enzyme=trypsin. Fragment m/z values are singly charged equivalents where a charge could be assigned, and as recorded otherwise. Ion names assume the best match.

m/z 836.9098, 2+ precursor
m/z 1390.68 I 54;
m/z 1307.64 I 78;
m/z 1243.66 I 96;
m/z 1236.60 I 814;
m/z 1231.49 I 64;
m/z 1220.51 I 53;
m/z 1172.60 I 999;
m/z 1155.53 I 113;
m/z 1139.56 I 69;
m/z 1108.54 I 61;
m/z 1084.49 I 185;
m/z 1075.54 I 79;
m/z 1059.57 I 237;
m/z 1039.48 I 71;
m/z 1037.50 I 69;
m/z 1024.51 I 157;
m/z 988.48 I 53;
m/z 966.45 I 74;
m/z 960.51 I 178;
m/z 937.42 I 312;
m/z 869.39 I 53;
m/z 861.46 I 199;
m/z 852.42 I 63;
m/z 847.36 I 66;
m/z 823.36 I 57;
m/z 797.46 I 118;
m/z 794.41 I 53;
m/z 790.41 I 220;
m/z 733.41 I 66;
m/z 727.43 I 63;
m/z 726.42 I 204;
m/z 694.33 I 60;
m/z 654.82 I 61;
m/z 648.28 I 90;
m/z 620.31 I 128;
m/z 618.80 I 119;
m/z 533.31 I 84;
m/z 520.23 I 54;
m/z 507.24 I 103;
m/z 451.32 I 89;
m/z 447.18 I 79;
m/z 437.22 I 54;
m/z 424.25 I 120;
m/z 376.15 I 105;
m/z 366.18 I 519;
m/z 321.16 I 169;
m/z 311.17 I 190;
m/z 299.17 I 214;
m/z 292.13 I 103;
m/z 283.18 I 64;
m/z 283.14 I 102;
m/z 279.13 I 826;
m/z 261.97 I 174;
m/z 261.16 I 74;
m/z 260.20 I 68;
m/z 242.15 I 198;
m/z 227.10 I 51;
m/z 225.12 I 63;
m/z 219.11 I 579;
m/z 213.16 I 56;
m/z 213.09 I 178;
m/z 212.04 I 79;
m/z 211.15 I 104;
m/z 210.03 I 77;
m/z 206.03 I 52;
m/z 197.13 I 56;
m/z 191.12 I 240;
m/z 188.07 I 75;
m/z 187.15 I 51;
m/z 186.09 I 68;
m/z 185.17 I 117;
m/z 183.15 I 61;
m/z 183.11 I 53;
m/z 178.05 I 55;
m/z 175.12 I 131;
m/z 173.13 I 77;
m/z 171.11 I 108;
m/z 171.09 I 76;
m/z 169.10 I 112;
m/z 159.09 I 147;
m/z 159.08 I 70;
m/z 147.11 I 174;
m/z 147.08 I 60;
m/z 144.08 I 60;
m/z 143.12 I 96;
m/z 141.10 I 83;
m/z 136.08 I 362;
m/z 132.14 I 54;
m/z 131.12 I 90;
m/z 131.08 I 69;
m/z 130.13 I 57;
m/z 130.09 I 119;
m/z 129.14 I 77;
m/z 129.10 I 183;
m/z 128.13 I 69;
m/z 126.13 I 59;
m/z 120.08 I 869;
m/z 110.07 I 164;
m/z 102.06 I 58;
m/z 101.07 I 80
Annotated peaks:
| m/z | ion |
|---|---|
| 175.12 | y1 +R |
| 507.24 | y4 +QGM[+15.9949] |
| 620.31 | y5 +I |
| 733.41 | y6 +I |
| 790.41 | y7 +G |
| 861.46 | y8 +A |
| 1024.51 | y9 +Y |
| 1139.56 | y10 +D |
| 1236.60 | y11 +P |
| 618.80 | y11^2 |
| 1307.64 | y12 +A |
| 219.11 | b2 +AF |
| 366.18 | b3 +F |
| 437.22 | b4 +A |
| 797.46 | y8-CH4SO |
| 1172.60 | y11-CH4SO |
| 191.12 | a2 |
| 242.15 | int AGI |
| 292.13 | int YAG |
| 299.17 | int IQG |
| 376.15 | int PDY |
| 101.07 | imm Q |
| 120.08 | imm F |
| 136.08 | imm Y |
Potential peptides:
  AFFAPDYAGIIQGM[+15.9949]R (99%)
Modifications: oxidation on M14
Precursor error: -1.7 ppm
Matched intensity: 45%
Bond coverage: 11 of 14
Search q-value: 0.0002